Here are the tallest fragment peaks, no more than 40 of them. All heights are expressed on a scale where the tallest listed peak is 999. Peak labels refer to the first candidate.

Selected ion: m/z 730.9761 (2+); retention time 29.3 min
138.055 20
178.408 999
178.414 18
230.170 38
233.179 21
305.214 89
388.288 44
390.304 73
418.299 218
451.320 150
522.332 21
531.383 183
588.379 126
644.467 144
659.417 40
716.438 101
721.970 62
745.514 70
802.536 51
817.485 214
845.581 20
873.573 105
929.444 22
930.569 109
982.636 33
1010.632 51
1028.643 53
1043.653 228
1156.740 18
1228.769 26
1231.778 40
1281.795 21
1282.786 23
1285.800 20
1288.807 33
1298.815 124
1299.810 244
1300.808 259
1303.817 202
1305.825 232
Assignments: y(1)+ = 451.320 | y(2)+ = 588.379 | y(3)+ = 659.417 | y(4)+ = 716.438 | y(5)+ = 817.485 | y(6)+ = 930.569 | y(7)+ = 1043.653 | y(7)++ = 522.332 | b(1)+ = 418.299 | b(2)+ = 531.383 | b(3)+ = 644.467 | b(4)+ = 745.514 | b(5)+ = 802.536 | b(6)+ = 873.573 | b(7)+ = 1010.632 | a(1)+ = 390.304 | a(6)+ = 845.581 | a(7)+ = 982.636 | parent-H2O++ = 721.970 | intact tag = 305.214
Likeliest peptide: [TMTpro]-ILITGAHK[TMTpro]
Est. probability: 99%
PTMs: a TMTpro tag on the N-terminus and a TMTpro tag on K8
Chemical formula: C55[13C]14H119N13[15N]4O16
Calculated mass: 1459.9372 Da
Precursor mass error: +0.3 ppm
Explained intensity: 46%
Bond coverage: 7 of 7
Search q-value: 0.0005
Cleavage: one end was not made by the enzyme
Order not shown by the fragments: none

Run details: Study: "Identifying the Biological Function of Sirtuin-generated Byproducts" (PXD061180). The sample material stems from Homo sapiens. Conditions of this sample: strain: HCT116; material: cell lysate; extract: soluble fraction after 48-58 °C heat gradient; multiplexed treatments: water control, O-acetyl-ADP-ribose, ADP-ribose, nicotinamide, NAD, AMP (1 mM each). Protease for the digest: trypsin. Acquisition: HCD on Orbitrap Fusion Lumos.